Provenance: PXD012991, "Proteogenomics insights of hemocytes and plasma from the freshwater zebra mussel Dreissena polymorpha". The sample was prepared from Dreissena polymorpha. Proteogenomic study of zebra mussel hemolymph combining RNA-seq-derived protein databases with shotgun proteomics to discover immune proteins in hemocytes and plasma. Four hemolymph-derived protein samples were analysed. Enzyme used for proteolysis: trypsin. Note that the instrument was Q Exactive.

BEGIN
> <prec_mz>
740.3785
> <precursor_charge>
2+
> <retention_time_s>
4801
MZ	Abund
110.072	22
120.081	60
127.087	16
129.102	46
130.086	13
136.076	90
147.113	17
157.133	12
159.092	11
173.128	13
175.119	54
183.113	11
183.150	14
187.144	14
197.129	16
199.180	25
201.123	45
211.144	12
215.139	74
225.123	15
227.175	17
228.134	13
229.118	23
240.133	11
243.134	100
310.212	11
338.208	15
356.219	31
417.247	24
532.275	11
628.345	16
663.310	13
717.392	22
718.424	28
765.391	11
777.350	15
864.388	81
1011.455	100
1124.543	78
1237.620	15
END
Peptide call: ELILFSNMDLER (confident, 99%)
Mods: none | Chemical formula: C65H106N16O21S | Mass error: -1.0 ppm | Share of listed intensity explained: 66% | Bond coverage: 9 of 11 | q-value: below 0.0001 | Source protein: DNA topoisomerase 2 (DPMN_188826, A0A9D4IBP9) | Organism: Dreissena polymorpha | Precursor neutral mass: 1478.742 Da | Order not fixed by the main ion series: E1-L2, L10-E11
Peak annotations:
120.081  immonium F
175.119  y(1)
199.180  LI-CO internal
201.123  DL-CO internal
215.139  a(2)
225.123  b(2)-H2O
227.175  LI internal
229.118  DL internal
243.134  b(2)
338.208  b(3)-H2O
356.219  b(3)
417.247  y(3)
532.275  y(4)
663.310  y(5)
777.350  y(6)
864.388  y(7)
1011.455  y(8)
1124.543  y(9)
1237.620  y(10)